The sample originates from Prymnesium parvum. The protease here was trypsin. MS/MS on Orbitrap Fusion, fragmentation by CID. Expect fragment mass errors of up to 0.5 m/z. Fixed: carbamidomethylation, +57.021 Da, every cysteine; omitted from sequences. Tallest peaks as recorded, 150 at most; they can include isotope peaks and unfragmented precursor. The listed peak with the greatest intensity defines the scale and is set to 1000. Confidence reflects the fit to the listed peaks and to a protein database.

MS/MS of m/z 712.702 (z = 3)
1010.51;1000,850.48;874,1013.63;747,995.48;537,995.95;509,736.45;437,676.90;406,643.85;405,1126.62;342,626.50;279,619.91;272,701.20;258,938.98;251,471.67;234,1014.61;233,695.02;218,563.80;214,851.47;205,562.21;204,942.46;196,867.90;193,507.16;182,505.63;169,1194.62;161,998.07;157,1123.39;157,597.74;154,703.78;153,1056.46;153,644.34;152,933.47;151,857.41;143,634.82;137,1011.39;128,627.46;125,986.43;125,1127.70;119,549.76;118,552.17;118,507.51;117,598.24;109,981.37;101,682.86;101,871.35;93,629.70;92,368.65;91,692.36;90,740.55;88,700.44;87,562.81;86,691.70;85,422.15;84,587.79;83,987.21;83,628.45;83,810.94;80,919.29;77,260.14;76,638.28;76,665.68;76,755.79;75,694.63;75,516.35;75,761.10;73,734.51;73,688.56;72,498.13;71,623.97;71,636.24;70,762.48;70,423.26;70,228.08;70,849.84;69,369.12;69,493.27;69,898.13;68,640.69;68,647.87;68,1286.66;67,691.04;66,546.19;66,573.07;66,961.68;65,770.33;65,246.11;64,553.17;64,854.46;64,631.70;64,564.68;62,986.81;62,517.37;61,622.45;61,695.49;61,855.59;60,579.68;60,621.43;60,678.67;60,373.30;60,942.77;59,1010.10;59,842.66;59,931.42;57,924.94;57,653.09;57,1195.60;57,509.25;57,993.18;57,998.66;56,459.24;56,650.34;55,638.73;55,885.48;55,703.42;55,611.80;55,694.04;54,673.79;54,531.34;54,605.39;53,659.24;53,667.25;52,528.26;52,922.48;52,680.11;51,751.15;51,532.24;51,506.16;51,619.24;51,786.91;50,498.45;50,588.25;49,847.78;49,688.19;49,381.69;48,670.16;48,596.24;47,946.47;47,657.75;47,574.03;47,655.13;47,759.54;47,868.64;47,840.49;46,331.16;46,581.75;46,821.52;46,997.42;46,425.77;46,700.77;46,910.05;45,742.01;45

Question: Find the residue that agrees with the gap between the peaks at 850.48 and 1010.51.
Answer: The spacing of 160.03 matches cysteine (C) with carbamidomethylation, whose residue mass is 160.03.

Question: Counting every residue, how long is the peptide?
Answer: 19 residues.

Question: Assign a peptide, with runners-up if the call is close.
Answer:
#1 KSDTVINLAAICNPSEYIK (confidence 0.99)

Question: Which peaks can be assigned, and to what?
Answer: 260.14 -> y_2; 331.16 -> b_3; 471.67 -> b_9^2; 507.51 -> b_10^2; 531.34 -> b_5; 562.21 -> y_9^2; 563.80 -> b_11^2; 597.74 -> y_10^2; 643.85 -> b_12^2; 701.20 -> b_13^2; 736.45 -> y_6; 740.55 -> b_14-H2O^2 or b_7-H2O; 850.48 -> y_7; 851.47 -> y_7+i; 854.46 -> b_8-NH3; 857.41 -> b_16^2; 938.98 -> b_17^2; 942.46 -> b_9; 995.48 -> b_18^2; 1010.51 -> y_8; 1011.39 -> y_8+i; 1013.63 -> b_10; 1014.61 -> b_10+i; 1126.62 -> b_11; 1127.70 -> b_11+i; 1194.62 -> y_10; 1195.60 -> y_10+i; 1286.66 -> b_12

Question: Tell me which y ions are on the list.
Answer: y2, y6, y7, y8, y9 and y10.

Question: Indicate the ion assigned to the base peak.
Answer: What appears at m/z 1010.51 is y_8, namely the last 8 residues (CNPSEYIK), charge 1+.

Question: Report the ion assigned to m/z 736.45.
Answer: The signal at m/z 736.45 is annotated y_6: the last 6 residues (PSEYIK), charge 1+.